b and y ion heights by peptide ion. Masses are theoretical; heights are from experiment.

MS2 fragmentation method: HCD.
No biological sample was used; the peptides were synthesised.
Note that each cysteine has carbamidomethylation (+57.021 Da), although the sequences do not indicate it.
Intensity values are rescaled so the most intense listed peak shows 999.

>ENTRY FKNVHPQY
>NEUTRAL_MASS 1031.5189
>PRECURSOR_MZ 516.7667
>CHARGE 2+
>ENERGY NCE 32
"mz","I","label"
"182.081","210","y1"
"276.171","240","b2"
"310.140","140","y2"
"362.200","40","b6++"
"390.214","90","b3"
"407.193","999","y3"
"426.230","130","b7++"
"443.233","180","y7++"
"489.282","70","b4"
"544.251","120","y4"
"626.341","490","b5"
"643.320","70","y5"
"757.363","669","y6"
"885.458","200","y7"

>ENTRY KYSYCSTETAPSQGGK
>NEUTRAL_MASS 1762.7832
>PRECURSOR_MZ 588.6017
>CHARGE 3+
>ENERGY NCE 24
"mz","I","label"
"261.156","20","y3"
"287.153","250","y6++"
"292.166","20","b2"
"322.672","50","y7++"
"351.649","20","b5++"
"373.196","20","y8++"
"379.198","10","b3"
"389.214","10","y4"
"476.246","30","y5"
"510.211","20","b8++"
"542.261","50","b4"
"560.734","80","b9++"
"573.299","999","y6"
"596.253","30","b10++"
"644.336","160","y7"
"702.292","50","b5"
"745.384","230","y8"
"789.324","40","b6"
"874.427","90","y9"
"890.371","80","b7"
"975.474","10","y10"
"1019.414","100","b8"
"1120.462","50","b9"
"1191.499","50","b10"

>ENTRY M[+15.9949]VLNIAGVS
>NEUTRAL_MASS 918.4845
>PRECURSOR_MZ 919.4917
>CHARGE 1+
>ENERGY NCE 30
"mz","I","label"
"247.111","440","b2"
"360.195","709","b3"
"474.238","999","b4"
"587.322","789","b5"
"658.359","160","b6"
"715.381","170","b7"
"814.449","100","b8"

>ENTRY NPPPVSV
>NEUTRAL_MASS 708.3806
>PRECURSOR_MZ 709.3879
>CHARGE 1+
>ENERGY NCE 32
"mz","I","label"
"205.118","10","y2"
"212.103","110","b2"
"309.156","20","b3"
"401.239","80","y4"
"406.208","10","b4"
"498.292","999","y5"
"505.277","20","b5"

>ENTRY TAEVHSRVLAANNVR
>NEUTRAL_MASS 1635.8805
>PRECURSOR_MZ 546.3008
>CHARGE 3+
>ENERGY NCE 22
"mz","I","label"
"497.277","333","b9++"
"550.320","333","y10++"
"618.850","999","y11++"
"668.384","666","y12++"
"732.905","999","y13++"

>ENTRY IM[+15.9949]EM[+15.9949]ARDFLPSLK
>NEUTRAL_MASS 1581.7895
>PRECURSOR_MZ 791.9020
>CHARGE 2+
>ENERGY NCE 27
"mz","I","label"
"147.113","230","y1"
"260.197","180","y2"
"261.127","30","b2"
"347.229","30","y3"
"390.169","20","b3"
"444.282","999","y4"
"513.723","90","b8++"
"557.366","60","y5"
"570.265","110","b9++"
"618.791","20","b10++"
"661.842","60","y11++"
"662.307","80","b11++"
"704.434","160","y6"
"735.360","30","y12++"
"764.343","70","b6"
"879.370","100","b7"
"1026.438","70","b8"
"1139.522","589","b9"
"1322.677","30","y11"
"1323.607","110","b11"
"1436.691","120","b12"

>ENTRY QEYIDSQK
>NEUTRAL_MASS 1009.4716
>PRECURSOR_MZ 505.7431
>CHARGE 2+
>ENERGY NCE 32
"mz","I","label"
"147.113","230","y1"
"258.108","140","b2"
"275.171","60","y2"
"362.203","440","y3"
"377.193","70","y6++"
"421.172","40","b3"
"477.230","999","y4"
"590.314","539","y5"
"753.378","659","y6"
"882.420","140","y7"